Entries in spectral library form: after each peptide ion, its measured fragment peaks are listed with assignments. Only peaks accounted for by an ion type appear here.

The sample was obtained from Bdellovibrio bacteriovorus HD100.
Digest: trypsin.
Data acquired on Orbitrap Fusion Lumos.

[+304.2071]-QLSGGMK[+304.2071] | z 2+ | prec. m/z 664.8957
305.214 | 24 cleaved tag
405.278 | 23 a1
433.272 | 100 b1
451.319 | 48 y1
518.362 | 10 a2
546.356 | 49 b2
582.359 | 17 y2
605.394 | 6 a3
633.388 | 35 b3
639.381 | 17 y3
656.381 | 10 precursor-NH3^2
690.409 | 18 b4
696.402 | 49 y4
747.430 | 27 b5
765.426 | 3 y5-H2O
783.433 | 68 y5
850.472 | 9 a6
878.471 | 28 b6
896.518 | 61 y6
ID confidence: near certain, 99%

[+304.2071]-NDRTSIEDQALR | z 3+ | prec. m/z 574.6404
175.119 | 53 y1
271.176 | 14 y2-NH3
305.215 | 8 cleaved tag
315.129 | 5 int(DQA)
342.212 | 6 y3-NH3
345.696 | 11 b3^2
359.240 | 10 y3
419.257 | 22 b1
469.287 | 14 y4-H2O
470.271 | 6 y4-NH3
487.298 | 100 y4
496.278 | 12 b6^2
534.285 | 26 b2
594.820 | 45 y10^2
602.326 | 28 y5
618.313 | 69 b8^2
673.361 | 9 b3-NH3
682.343 | 29 b9^2
682.844 | 30 b9^2 isotope
731.366 | 33 y6
844.445 | 15 y7
861.437 | 7 b5-NH3
913.479 | 6 y8-H2O
931.480 | 20 y8
1032.530 | 28 y9
ID confidence: near certain, 99%

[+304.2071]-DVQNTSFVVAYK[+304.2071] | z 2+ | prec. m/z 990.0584
305.213 | 12 cleaved tag
420.241 | 77 b1
451.319 | 68 y1
491.313 | 12 a2
519.310 | 40 b2
614.382 | 83 y2
647.369 | 48 b3
685.419 | 100 y3
733.419 | 9 a4
761.408 | 46 b4
784.487 | 60 y4
844.453 | 5 b5-H2O
862.455 | 35 b5
883.555 | 24 y5
931.479 | 19 b6-H2O
949.488 | 29 b6
981.049 | 10 precursor-H2O^2
981.545 | 19 precursor-NH3^2
1030.629 | 18 y6
1068.562 | 13 a7
1078.548 | 29 b7-H2O
1096.557 | 57 b7
1117.657 | 21 y7
1167.632 | 8 a8
1177.618 | 9 b8-H2O
1195.626 | 85 b8
1218.702 | 13 y8
1294.693 | 57 b9
1332.737 | 15 y9
1365.720 | 37 b10
1460.806 | 10 y10
1528.798 | 12 b11
1559.876 | 8 y11
ID confidence: near certain, 99%

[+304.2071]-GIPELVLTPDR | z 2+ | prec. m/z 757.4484
305.213 | 43 cleaved tag
362.236 | 86 b1
370.172 | 32 y3-NH3
387.200 | 31 y3
447.325 | 55 a2
475.318 | 63 b2
601.331 | 45 y5
683.397 | 32 b4-H2O
701.412 | 43 b4
813.477 | 41 y7
814.501 | 42 b5
1039.577 | 100 y9
ID confidence: near certain, 99%